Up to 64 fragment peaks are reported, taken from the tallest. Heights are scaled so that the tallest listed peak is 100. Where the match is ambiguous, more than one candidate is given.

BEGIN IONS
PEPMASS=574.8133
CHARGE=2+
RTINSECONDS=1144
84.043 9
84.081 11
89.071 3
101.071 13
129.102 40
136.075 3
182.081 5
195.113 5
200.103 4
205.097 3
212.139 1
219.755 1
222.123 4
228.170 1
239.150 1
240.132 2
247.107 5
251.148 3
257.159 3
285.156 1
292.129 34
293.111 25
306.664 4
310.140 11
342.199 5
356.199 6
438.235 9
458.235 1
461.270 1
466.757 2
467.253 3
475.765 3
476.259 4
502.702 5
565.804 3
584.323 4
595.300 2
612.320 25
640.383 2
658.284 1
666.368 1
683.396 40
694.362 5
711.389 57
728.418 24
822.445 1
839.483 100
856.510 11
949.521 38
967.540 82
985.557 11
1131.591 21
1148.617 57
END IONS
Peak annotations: 182.08: y1 | 310.14: y2 | 438.24: y3 | 949.52: y7 | 200.10: b2 | 612.32: b5 | 306.66: b5++ | 711.39: b6 | 839.48: b7 | 967.54: b8 | 292.13: y2-H2O | 293.11: y2-NH3 | 694.36: b6-NH3 | 475.77: b8-NH3++ | 584.32: a5 | 683.40: a6 | 565.80: prec-H2O++ | 1148.62: prec | 228.17: int VK | 257.16: int KQ | 84.04: imm Q-NH3 | 84.08: imm K-NH3 | 101.07: imm Q | 136.08: imm Y
Shortlist:
#1 AQRQQVKQY [0.99]
Mods: none
Chemical formula: C49H81N17O15
Calculated mass: 1147.6098 Da
Mass error: +2.0 ppm
Matched intensity: 76%
From protein: Microphthalmia-associated transcription factor (MITF, O75030)
Protein positions: 134-142
Neutral mass: 1147.612 Da
Residues the ladder does not order: A1-Q2, R3-Q5

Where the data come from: This one is from Homo sapiens. Sample details: extract: MHC class I immunoprecipitated peptides. The peptides were analyzed without enzymatic digestion. Tandem mass spectra were obtained on orbitrap.